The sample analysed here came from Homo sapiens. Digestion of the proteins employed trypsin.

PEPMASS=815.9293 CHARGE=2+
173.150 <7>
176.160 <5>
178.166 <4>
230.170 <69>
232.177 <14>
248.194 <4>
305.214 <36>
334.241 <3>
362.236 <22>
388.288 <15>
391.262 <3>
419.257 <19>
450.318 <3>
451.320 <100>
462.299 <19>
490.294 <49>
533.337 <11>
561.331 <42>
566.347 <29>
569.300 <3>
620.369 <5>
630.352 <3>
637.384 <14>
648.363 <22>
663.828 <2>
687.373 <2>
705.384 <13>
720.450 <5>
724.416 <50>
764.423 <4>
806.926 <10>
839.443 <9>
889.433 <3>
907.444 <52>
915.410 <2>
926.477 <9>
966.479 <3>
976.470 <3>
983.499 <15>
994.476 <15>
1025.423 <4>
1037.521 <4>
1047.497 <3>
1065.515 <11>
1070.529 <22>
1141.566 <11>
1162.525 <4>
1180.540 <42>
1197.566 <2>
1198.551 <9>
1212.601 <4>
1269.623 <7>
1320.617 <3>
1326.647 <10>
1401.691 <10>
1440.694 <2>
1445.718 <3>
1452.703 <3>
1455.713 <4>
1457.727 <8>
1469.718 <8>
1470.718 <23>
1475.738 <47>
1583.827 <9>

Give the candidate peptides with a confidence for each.
1) (tmtpro)-GGAASGSDSADK(tmtpro) - 0.99

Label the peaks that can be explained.
305.21 -> cleaved tag | 334.24 -> a1 | 362.24 -> b1 | 391.26 -> a2 | 419.26 -> b2 | 451.32 -> y1 | 462.30 -> a3 | 490.29 -> b3 | 533.34 -> a4 | 561.33 -> b4 | 566.35 -> y2 | 620.37 -> a5 | 630.35 -> b5-H2O | 637.38 -> y3 | 648.36 -> b5 | 687.37 -> b6-H2O | 705.38 -> b6 | 724.42 -> y4 | 806.93 -> parent-H2O²⁺ | 839.44 -> y5 | 889.43 -> b8-H2O | 907.44 -> b8 | 926.48 -> y6 | 966.48 -> y7-NH3 | 976.47 -> b9-H2O | 983.50 -> y7 | 994.48 -> b9 | 1037.52 -> a10 | 1047.50 -> b10-H2O | 1065.52 -> b10 | 1070.53 -> y8 | 1141.57 -> y9 | 1162.53 -> b11-H2O | 1180.54 -> b11 | 1212.60 -> y10 | 1269.62 -> y11